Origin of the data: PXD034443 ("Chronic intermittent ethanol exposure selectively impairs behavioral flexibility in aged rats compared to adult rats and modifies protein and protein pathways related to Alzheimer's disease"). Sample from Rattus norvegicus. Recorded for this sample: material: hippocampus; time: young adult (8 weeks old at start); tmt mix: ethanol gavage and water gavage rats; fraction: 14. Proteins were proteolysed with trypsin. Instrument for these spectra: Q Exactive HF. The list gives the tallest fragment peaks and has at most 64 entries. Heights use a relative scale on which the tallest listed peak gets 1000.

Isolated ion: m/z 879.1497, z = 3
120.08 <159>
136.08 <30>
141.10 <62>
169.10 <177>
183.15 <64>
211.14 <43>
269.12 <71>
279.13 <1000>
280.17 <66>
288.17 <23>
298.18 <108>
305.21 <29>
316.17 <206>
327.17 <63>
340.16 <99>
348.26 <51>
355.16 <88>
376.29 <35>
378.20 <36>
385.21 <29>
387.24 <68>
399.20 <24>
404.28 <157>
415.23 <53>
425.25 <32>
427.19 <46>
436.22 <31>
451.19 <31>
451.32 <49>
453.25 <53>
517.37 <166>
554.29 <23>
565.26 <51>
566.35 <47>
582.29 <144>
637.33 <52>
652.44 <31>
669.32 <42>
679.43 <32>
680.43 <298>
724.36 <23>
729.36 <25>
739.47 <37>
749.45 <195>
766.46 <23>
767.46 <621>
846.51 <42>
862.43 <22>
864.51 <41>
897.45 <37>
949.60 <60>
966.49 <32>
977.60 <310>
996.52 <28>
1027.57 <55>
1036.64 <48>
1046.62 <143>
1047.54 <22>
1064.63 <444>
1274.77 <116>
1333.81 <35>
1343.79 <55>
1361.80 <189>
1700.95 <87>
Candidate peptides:
#1 [+304.2071]-VLYSPISPLSPGNALEPAFVPY 0.99
Chemical formula: C120[13C]7H192N24[15N]2O34; Monoisotopic mass: 2634.4270 Da; Protein match: Protein piccolo (Pclo, Q9JKS6); Location: 3568-3589; Species: Rattus norvegicus; Residues whose order the peaks leave open: P8-L9, P11-A14, L15-F19, P21-Y22
Fragment assignments:
279.13: y2+
767.46: b4+
1064.63: b7+
977.60: b6+
680.43: b3+
316.17: internal-PAF
749.45: b4-H2O+
1361.80: b10+
169.10: internal-PA
517.37: b2+
120.08: immonium F
404.28: b1+
582.29: internal-PGNALE
1046.62: b7-H2O+
1274.77: b9+
298.18: internal-SPI
340.16: internal-PGNA
1700.95: b14+
269.12: internal-PGN
280.17: internal-SPI-H2O
183.15: internal-PI-CO
141.10: internal-PA-CO
949.60: a6+
1343.79: b10-H2O+
453.25: internal-PGNAL
415.23: internal-PAFV
1036.64: a7+
211.14: internal-PI
846.51: b5-H2O+
864.51: b5+
739.47: a4+
378.20: y3+
376.29: a1+
1333.81: a10+
652.44: a3+
136.08: immonium Y
385.21: internal-SPIS
305.21: whole tag